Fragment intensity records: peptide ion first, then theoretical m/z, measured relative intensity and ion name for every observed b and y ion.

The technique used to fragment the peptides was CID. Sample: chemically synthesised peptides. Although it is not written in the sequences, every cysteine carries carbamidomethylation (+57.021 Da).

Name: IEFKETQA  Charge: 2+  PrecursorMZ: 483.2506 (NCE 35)
218.114 | 1 (y2)
243.134 | 53 (b2)
319.161 | 1 (y3)
362.187 | 1 (y6^2+)
390.202 | 4 (b3)
426.709 | 4 (y7^2+)
438.727 | 50 (b7^2+)
448.204 | 4 (y4)
518.297 | 1 (b4)
576.299 | 7 (y5)
647.340 | 2 (b5)
723.367 | 100 (y6)
748.388 | 6 (b6)
852.410 | 8 (y7)
876.446 | 2 (b7)

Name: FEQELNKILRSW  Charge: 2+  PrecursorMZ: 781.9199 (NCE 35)
277.118 | 11 (b2)
292.129 | 4 (y2)
405.177 | 11 (b3)
448.230 | 43 (y3)
458.772 | 2 (y7^2+)
515.314 | 3 (y8^2+)
534.219 | 18 (b4)
561.314 | 82 (y4)
579.835 | 5 (y9^2+)
636.359 | 100 (b10^2+)
643.864 | 48 (y10^2+)
647.304 | 14 (b5)
674.398 | 78 (y5)
679.875 | 21 (b11^2+)
708.386 | 20 (y11^2+)
761.346 | 8 (b6)
802.493 | 36 (y6)
889.441 | 7 (b7)
916.536 | 80 (y7)
1002.525 | 32 (b8)
1029.620 | 52 (y8)
1115.609 | 19 (b9)
1158.663 | 27 (y9)
1271.711 | 3 (b10)
1286.722 | 12 (y10)

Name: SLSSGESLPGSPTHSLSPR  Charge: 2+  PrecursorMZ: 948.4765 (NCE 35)
359.204 | 2 (y3)
472.288 | 1 (y4)
559.320 | 5 (y5)
561.251 | 2 (b6)
568.296 | 3 (y11^2+)
648.284 | 1 (b7)
668.354 | 2 (y13^2+)
696.379 | 3 (y6)
732.876 | 2 (y14^2+)
761.368 | 5 (b8)
804.902 | 3 (y16^2+)
848.418 | 8 (y17^2+)
894.479 | 16 (y8)
915.442 | 1 (b10)
981.511 | 4 (y9)
1002.474 | 2 (b11)
1038.533 | 4 (y10)
1135.585 | 100 (y11)
1248.670 | 6 (y12)
1335.702 | 6 (y13)
1337.633 | 4 (b14)
1537.749 | 3 (b16)
1624.781 | 2 (b17)

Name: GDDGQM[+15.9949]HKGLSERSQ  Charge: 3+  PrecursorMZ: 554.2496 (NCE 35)
173.056 | 7 (b2)
288.083 | 11 (b3)
390.210 | 7 (y3)
443.180 | 14 (b8^2+)
452.746 | 71 (y8^2+)
471.690 | 11 (b9^2+)
473.163 | 7 (b5)
519.252 | 32 (y4)
521.275 | 32 (y9^2+)
528.232 | 96 (b10^2+)
571.748 | 7 (b11^2+)
594.793 | 57 (y10^2+)
606.284 | 82 (y5)
658.822 | 7 (y11^2+)
687.333 | 89 (y12^2+)
714.320 | 11 (b13^2+)
719.368 | 14 (y6)
744.847 | 100 (y13^2+)
757.257 | 18 (b7)
776.390 | 57 (y7)

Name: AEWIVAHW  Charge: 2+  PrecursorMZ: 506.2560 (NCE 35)
201.087 | 29 (b2)
205.097 | 19 (y1)
342.156 | 25 (y2)
387.166 | 51 (b3)
404.211 | 58 (b7^2+)
406.216 | 72 (y6^2+)
413.193 | 100 (y3)
470.737 | 5 (y7^2+)
500.250 | 3 (b4)
512.262 | 33 (y4)
599.319 | 23 (b5)
625.346 | 43 (y5)
670.356 | 10 (b6)
807.415 | 34 (b7)
811.425 | 83 (y6)

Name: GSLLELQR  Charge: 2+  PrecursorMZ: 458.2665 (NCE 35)
175.119 | 6 (y1)
258.145 | 27 (b3)
303.178 | 10 (y2)
329.698 | 3 (y5^2+)
371.229 | 18 (b4)
386.240 | 21 (y6^2+)
416.262 | 24 (y3)
429.756 | 100 (y7^2+)
500.271 | 11 (b5)
545.304 | 52 (y4)
613.356 | 7 (b6)
658.388 | 49 (y5)
741.414 | 7 (b7)
771.472 | 3 (y6)
858.504 | 4 (y7)

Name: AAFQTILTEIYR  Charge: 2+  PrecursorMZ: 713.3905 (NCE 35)
290.150 | 3 (b3)
338.182 | 23 (y2)
418.208 | 5 (b4)
451.266 | 19 (y3)
504.790 | 2 (y8^2+)
519.256 | 11 (b5)
568.819 | 5 (y9^2+)
580.309 | 38 (y4)
632.340 | 31 (b6)
642.353 | 34 (y10^2+)
681.357 | 65 (y5)
745.424 | 19 (b7)
794.441 | 100 (y6)
846.472 | 13 (b8)
907.525 | 35 (y7)
975.515 | 9 (b9)
1008.572 | 36 (y8)
1088.599 | 17 (b10)
1136.631 | 9 (y9)
1251.662 | 7 (b11)
1283.699 | 1 (y10)

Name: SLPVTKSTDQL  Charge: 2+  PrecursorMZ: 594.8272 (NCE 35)
201.123 | 1 (b2)
357.213 | 2 (b7^2+)
494.769 | 100 (y9^2+)
529.280 | 7 (b10^2+)
563.267 | 1 (y5)
691.362 | 2 (y6)
792.410 | 3 (y7)
988.531 | 6 (y9)

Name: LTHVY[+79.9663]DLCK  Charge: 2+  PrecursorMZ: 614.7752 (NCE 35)
307.143 | 3 (y2)
352.198 | 7 (b3)
420.228 | 11 (y3)
451.266 | 6 (b4)
507.709 | 100 (y7^2+)
535.254 | 2 (y4)
541.722 | 3 (b8^2+)
558.233 | 15 (y8^2+)
694.296 | 1 (b5)
778.284 | 24 (y5)
809.323 | 10 (b6)
877.353 | 20 (y6)
922.407 | 3 (b7)
1014.411 | 3 (y7)
1082.438 | 5 (b8)

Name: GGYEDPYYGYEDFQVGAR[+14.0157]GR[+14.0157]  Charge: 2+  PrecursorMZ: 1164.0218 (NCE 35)
903.434 | 100 (y15^2+)
918.527 | 13 (y8)
945.362 | 2 (b8)
960.947 | 2 (y16^2+)
1033.554 | 2 (y9)
1294.490 | 1 (b11)
1409.517 | 5 (b12)